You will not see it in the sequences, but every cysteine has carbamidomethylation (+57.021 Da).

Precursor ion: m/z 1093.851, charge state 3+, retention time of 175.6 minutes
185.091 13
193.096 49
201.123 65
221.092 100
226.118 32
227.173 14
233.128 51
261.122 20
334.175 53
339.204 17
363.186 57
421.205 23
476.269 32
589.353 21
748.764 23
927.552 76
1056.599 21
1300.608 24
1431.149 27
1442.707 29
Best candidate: GYISPYFATDM[+15.9949]ERM[+15.9949]EASLEEPQILITDK
Confidence: 90%
PTMs: oxidation on M11 and oxidation on M14; Intensity explained: 86%; Cleavages seen: 8 of 27; Residues the ladder does not order: G1-Y2, P5-E19, P21-I23, T26-K28
Labelled peaks:
SP internal 185.091
a2+ 193.096
IS internal 201.123
b2+ 221.092
PQ internal 226.118
IL internal 227.173
PY-CO internal 233.128
PY internal 261.122
b3+ 334.175
PQI internal 339.204
y3+ 363.186
b4+ 421.205
y4+ 476.269
y5+ 589.353
y8+ 927.552
y9+ 1056.599

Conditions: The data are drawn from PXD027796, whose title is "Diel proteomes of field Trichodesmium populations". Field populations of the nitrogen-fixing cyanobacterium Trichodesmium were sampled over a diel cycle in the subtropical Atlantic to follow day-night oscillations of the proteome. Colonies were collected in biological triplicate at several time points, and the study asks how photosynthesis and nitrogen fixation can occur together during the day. Conditions of this sample: organism: Trichodesmium; material: colonies of mixed morphology; setting: open ocean surface, subtropical Atlantic; extract: SDS protein extract, tryptic digest. Enzyme used for proteolysis: trypsin. Spectra were acquired on Q Exactive HF.